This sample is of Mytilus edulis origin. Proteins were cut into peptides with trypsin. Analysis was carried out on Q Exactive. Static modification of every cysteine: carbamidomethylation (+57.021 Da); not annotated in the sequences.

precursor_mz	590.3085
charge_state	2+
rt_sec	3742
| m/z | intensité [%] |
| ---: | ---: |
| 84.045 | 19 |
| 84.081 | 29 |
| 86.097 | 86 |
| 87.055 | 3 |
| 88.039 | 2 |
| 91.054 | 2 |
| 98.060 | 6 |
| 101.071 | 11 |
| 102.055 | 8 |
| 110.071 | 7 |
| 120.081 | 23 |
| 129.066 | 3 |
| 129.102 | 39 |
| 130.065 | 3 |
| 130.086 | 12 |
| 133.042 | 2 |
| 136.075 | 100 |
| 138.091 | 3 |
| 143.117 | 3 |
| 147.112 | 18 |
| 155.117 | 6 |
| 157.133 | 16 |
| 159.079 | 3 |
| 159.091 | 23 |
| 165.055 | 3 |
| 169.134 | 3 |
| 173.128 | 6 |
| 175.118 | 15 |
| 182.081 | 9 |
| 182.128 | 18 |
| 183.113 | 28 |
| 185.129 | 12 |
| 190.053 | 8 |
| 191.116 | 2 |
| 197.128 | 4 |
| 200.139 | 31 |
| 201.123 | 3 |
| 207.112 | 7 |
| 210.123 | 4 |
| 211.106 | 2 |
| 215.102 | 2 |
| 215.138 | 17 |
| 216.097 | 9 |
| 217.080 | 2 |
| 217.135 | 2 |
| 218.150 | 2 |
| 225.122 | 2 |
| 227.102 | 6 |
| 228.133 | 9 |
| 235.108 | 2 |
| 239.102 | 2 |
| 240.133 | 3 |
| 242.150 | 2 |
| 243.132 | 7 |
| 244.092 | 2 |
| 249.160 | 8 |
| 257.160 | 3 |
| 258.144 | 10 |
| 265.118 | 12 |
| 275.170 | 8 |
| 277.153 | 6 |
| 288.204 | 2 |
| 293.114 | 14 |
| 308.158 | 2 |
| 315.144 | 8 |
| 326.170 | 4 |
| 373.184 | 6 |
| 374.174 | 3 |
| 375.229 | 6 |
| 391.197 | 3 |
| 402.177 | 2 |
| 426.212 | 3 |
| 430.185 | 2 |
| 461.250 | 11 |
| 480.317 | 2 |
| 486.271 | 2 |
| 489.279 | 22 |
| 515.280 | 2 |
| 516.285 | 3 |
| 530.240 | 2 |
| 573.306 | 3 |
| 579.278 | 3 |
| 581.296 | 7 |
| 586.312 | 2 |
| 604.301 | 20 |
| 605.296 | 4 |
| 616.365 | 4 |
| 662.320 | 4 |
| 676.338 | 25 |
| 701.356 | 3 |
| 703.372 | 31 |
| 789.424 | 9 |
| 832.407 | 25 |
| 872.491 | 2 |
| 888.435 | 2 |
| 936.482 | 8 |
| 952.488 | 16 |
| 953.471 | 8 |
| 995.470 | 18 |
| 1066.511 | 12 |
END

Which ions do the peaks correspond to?
147.112 is y1+ +K; 275.170 is y2+ +Q; 461.250 is y3+ +W; 676.338 is y5+ +SQ; 789.424 is y6+ +I; 952.488 is y7+ +Y; 228.133 is b2+ +QV; 391.197 is b3+ +Y; 129.102 is y1-H2O+; 130.086 is y1-NH3+; 257.160 is y2-H2O+; 258.144 is y2-NH3+; 210.123 is b2-H2O+; 211.106 is b2-NH3+; 373.184 is b3-H2O+; 374.174 is b3-NH3+; 486.271 is b4-H2O+; 573.306 is b5-H2O+; 701.356 is b6-H2O+; 101.071 is a1+; 200.139 is a2+; 173.128 is IS-CO internal; 183.113 is IS-H2O internal; 201.123 is IS internal; 216.097 is SQ internal; 249.160 is YI-CO internal; 277.153 is YI internal; 315.144 is QW internal; 402.177 is SQW internal; 84.045 is Imm-Q-NH3; 84.081 is Imm-K-NH3; 86.097 is Imm-L/I; 136.075 is Imm-Y; 159.091 is Imm-W

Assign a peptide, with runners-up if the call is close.
QVYISQWQK - strong, 90%